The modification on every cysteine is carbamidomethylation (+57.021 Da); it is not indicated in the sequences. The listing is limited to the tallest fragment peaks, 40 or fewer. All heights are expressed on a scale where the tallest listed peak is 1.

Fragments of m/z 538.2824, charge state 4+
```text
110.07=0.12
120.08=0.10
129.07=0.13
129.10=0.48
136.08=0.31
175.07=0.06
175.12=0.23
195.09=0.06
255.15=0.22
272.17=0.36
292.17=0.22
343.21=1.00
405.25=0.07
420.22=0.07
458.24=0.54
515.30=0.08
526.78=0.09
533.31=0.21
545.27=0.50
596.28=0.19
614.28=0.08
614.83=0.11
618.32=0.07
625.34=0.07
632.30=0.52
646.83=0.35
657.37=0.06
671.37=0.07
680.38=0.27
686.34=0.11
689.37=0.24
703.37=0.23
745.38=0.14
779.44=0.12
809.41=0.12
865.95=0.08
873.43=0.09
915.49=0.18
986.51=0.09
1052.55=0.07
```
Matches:
1. GAYKIFVM(+15.99)ATHGLLSSDAPR, probability 0.99
Molecular formula: C96H152N26O28S
Theoretical neutral mass: 2149.0990 Da
Share of listed intensity explained: 83%
Backbone bonds with an ion: 15 of 19
Organism: Homo sapiens
Stretches of unproven order: G1-A2, Y3-K4, M8-T10
Annotated peaks: 110.07 is immonium H; 120.08 is immonium F; 129.07 is b2; 136.08 is immonium Y; 175.07 is int SS; 175.12 is y1; 195.09 is int HG; 255.15 is y2-NH3; 272.17 is y2; 292.17 is int YK; 343.21 is y3; 405.25 is int YKI; 420.22 is b4; 458.24 is y4; 515.30 is b5-H2O; 526.78 is y10²⁺; 533.31 is b5; 545.27 is y5; 614.28 is y6-H2O; 618.32 is b11²⁺; 632.30 is y6; 646.83 is b12²⁺; 680.38 is b6; 686.34 is y13²⁺; 703.37 is b13²⁺; 745.38 is y7; 779.44 is b7; 809.41 is y15²⁺; 865.95 is y16²⁺; 915.49 is y9; 1052.55 is y10

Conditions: The sample was obtained from Homo sapiens. Digested with trypsin. Fragmented by HCD.